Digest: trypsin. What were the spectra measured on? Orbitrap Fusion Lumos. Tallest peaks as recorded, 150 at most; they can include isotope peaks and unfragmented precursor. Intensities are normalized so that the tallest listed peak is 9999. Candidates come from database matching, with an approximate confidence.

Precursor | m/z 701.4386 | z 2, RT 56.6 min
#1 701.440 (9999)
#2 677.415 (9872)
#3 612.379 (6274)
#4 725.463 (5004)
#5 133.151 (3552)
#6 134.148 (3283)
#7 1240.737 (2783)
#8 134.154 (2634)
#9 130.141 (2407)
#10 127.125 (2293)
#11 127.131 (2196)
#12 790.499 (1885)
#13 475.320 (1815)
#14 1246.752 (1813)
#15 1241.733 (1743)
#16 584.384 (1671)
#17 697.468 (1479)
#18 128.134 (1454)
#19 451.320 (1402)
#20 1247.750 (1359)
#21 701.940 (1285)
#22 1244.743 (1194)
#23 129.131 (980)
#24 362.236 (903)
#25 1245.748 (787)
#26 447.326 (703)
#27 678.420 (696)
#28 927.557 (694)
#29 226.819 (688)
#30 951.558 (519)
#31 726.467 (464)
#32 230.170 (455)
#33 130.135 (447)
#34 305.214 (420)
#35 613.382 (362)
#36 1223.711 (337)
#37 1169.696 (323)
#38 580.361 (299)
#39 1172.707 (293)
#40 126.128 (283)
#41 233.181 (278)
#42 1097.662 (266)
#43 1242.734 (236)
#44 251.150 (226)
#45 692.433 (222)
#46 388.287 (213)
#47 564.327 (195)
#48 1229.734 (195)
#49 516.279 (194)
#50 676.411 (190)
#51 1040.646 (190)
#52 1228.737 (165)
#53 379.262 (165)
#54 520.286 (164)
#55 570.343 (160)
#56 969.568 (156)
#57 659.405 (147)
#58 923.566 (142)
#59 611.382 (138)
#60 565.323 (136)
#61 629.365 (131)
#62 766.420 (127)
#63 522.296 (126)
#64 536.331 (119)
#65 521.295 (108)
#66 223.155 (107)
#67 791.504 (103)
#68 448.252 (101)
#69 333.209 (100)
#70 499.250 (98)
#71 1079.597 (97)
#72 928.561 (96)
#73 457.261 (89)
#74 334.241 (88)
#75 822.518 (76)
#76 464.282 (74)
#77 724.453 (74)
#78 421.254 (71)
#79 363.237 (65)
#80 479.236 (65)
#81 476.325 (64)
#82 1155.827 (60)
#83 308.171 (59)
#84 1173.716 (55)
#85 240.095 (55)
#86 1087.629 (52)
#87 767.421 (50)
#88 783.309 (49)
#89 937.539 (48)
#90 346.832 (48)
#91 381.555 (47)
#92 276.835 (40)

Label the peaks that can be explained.
m/z 451.32: y1+ +K[TMTpro]
m/z 580.36: y2+ +E
m/z 677.42: y3+ +P
m/z 790.50: y4+ +L
m/z 927.56: y5+ +H
m/z 464.28: y5++
m/z 1040.65: y6+ +L
m/z 362.24: b1+ +[TMTpro]-G
m/z 475.32: b2+ +L
m/z 612.38: b3+ +H
m/z 725.46: b4+ +L
m/z 822.52: b5+ +P
m/z 951.56: b6+ +E
m/z 659.41: y3-H2O+
m/z 334.24: a1+
m/z 447.33: a2+
m/z 584.38: a3+
m/z 697.47: a4+
m/z 923.57: a6+
m/z 692.43: prec-H2O++
m/z 701.44: prec++
m/z 223.16: internal-LH-CO
m/z 251.15: internal-LH
m/z 305.21: intact tag
m/z 126.13: reporter ion
m/z 127.13: reporter ion
m/z 127.13: reporter ion
m/z 128.13: reporter ion
m/z 129.13: reporter ion
m/z 130.14: reporter ion
m/z 130.14: reporter ion
m/z 133.15: reporter ion
m/z 134.15: reporter ion
m/z 134.15: reporter ion
m/z 363.24: b1+ isotope
m/z 476.33: b2+ isotope
m/z 613.38: b3+ isotope
m/z 678.42: y3+ isotope
m/z 701.94: prec++ isotope
m/z 726.47: b4+ isotope
m/z 791.50: y4+ isotope
m/z 928.56: y5+ isotope

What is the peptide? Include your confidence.
[TMTpro]-GLHLPEK[TMTpro]
Match probability: 0.99